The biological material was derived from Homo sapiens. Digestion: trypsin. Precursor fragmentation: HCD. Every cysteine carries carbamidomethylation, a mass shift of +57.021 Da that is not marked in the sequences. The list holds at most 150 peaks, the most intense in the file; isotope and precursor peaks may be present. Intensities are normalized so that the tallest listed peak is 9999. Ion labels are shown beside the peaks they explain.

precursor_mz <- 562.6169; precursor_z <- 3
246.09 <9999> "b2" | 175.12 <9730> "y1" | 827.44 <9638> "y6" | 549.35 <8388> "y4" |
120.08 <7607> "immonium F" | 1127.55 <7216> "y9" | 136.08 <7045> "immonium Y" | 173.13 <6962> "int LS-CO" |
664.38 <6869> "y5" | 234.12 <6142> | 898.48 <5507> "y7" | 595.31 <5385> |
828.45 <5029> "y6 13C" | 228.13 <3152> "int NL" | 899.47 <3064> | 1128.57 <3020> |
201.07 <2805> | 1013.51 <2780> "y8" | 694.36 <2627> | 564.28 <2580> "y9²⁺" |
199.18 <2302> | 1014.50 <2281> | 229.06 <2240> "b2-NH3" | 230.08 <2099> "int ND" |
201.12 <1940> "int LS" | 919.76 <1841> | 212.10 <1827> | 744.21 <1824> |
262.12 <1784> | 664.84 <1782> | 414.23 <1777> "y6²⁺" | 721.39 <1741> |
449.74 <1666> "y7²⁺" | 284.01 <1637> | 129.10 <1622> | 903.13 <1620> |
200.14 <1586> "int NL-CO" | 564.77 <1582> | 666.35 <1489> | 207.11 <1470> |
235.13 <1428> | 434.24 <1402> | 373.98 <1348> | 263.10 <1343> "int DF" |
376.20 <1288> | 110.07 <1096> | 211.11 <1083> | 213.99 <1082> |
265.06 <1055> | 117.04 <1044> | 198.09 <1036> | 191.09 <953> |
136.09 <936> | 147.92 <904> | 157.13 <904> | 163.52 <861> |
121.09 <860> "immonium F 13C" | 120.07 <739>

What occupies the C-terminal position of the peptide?
Residue: arginine (R).

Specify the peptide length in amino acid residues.
A total of 14 residues.

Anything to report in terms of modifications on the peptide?
No reportable modification.

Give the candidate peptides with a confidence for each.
{"MNLSLNDAYDFVKR": "very high, 99%"}